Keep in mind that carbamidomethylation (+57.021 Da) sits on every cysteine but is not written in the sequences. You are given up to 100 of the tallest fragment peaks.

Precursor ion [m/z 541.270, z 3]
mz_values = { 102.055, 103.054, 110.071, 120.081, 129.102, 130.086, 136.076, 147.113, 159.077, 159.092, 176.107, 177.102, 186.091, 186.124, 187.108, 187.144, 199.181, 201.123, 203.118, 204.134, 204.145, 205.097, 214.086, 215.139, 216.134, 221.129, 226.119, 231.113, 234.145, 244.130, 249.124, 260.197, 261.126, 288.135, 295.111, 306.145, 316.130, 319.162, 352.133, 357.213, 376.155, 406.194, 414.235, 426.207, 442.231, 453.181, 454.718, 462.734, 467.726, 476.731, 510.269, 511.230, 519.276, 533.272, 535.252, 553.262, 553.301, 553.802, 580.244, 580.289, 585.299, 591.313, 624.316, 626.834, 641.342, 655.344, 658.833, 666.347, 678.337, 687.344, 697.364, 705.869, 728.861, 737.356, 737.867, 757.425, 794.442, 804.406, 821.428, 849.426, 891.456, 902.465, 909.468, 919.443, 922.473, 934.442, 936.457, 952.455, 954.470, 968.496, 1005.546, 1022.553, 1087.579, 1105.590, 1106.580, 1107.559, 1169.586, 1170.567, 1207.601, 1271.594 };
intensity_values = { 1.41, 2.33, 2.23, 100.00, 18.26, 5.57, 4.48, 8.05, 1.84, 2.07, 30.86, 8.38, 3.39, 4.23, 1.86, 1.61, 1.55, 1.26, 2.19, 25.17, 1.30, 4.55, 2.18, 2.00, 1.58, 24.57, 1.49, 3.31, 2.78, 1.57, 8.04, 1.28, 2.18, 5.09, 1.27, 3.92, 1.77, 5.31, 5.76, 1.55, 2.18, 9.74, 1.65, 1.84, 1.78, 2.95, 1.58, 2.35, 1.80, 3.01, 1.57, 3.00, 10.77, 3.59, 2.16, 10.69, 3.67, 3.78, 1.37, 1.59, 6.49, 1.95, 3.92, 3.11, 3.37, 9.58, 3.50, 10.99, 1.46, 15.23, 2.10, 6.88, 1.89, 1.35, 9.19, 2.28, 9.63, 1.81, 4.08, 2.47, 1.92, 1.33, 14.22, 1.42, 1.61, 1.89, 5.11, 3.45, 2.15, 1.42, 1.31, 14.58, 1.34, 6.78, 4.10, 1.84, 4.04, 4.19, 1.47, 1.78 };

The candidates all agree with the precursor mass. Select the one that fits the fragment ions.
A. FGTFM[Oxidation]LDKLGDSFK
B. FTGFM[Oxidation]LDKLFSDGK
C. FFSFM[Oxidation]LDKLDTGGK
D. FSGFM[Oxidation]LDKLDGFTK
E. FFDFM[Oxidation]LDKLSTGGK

Candidate B: FTGFM[Oxidation]LDKLFSDGK. Count the b and y ions that match: 13 for A, 16 for B, 3 for C, 3 for D and 4 for E.

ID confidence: 0.99
Fragment matches: 120.081 imm F | 129.102 y1-H2O | 130.086 y1-NH3 | 147.113 y1 | 159.077 internal TG | 177.102 internal GF-CO | 186.124 y2-H2O | 187.108 y2-NH3 | 204.134 y2 | 205.097 internal GF | 216.134 internal DK-CO | 221.129 a2 | 231.113 b2-H2O | 244.130 internal DK | 249.124 b2 | 261.126 internal M[Oxidation]L | 288.135 b3-H2O | 295.111 internal FM[Oxidation] | 306.145 b3 | 319.162 y3 | 352.133 internal GFM[Oxidation] | 357.213 internal LDK | 376.155 internal M[Oxidation]LD | 406.194 y4 | 453.181 internal TGFM[Oxidation] | 553.262 y5 | 553.301 y10-CH4SO²⁺ | 553.802 y10-CH4SO²⁺ 13C | 585.299 y10²⁺ | 626.834 y11-CH4SO²⁺ | 655.344 y12-CH4SO²⁺ | 658.833 y11²⁺ | 666.347 y6 | 678.337 y12-H2O²⁺ | 687.344 y12²⁺ | 705.869 y13-CH4SO²⁺ | 728.861 y13-H2O²⁺ | 737.867 y13²⁺ | 794.442 y7 | 891.456 y8-H2O | 909.468 y8 | 1005.546 b9-CH4SO | 1022.553 y9 | 1105.590 y10-CH4SO | 1106.580 y10-CH4SO 13C | 1169.586 y10